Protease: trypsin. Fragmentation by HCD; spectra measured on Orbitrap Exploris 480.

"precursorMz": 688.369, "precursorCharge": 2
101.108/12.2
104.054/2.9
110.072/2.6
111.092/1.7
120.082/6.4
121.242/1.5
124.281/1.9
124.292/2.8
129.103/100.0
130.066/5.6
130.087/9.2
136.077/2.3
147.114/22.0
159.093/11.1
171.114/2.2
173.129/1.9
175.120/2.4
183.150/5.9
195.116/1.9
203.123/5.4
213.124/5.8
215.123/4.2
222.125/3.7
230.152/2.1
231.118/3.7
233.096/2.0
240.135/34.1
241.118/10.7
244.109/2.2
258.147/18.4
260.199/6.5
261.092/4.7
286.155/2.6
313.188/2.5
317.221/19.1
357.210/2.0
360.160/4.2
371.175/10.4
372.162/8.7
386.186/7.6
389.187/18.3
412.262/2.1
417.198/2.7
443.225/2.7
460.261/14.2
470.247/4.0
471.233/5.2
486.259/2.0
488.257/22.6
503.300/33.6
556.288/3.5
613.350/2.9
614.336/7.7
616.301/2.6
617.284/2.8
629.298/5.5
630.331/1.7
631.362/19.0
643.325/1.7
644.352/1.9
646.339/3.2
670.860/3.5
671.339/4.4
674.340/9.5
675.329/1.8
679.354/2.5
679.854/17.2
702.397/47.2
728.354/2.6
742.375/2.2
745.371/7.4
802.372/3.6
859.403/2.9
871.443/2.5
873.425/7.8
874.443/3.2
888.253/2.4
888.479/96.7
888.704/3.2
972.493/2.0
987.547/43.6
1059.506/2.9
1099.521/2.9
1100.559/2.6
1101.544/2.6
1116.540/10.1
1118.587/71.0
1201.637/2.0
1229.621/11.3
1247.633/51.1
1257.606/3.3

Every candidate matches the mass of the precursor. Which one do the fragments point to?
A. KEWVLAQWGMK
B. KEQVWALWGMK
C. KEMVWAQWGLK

C, which is KEMVWAQWGLK. Ion types: b and y; matched: 5 for A, 7 for B and 18 for C.

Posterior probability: 99%
Matched peaks: [(129.103, "y1-H2O"), (888.479, "y7"), (1118.587, "y9"), (1247.633, "y10"), (702.397, "y6"), (987.547, "y8"), (240.135, "b2-H2O"), (503.300, "y4"), (488.257, "b4"), (147.114, "y1"), (317.221, "y3"), (631.362, "y5"), (258.147, "b2"), (389.187, "b3"), (679.854, "prec-NH3(2+)"), (460.261, "a4"), (101.108, "a1"), (1229.621, "b10"), (159.093, "immonium W"), (241.118, "b2-NH3"), (371.175, "b3-H2O"), (1116.540, "b9"), (674.340, "b5"), (130.087, "y1-NH3"), (372.162, "b3-NH3"), (614.336, "y5-NH3"), (386.186, "internal-WAQ"), (745.371, "b6"), (260.199, "y2"), (203.123, "internal-MV-CO"), (471.233, "b4-NH3"), (261.092, "internal-EM"), (360.160, "internal-EMV"), (470.247, "b4-H2O"), (231.118, "internal-MV"), (646.339, "a5"), (1059.506, "b8"), (104.054, "immonium M"), (417.198, "internal-MVW"), (286.155, "internal-VW"), (728.354, "b6-NH3"), (871.443, "y7-NH3"), (171.114, "internal-GL"), (244.109, "internal-WG"), (230.152, "a2"), (233.096, "internal-EM-CO")]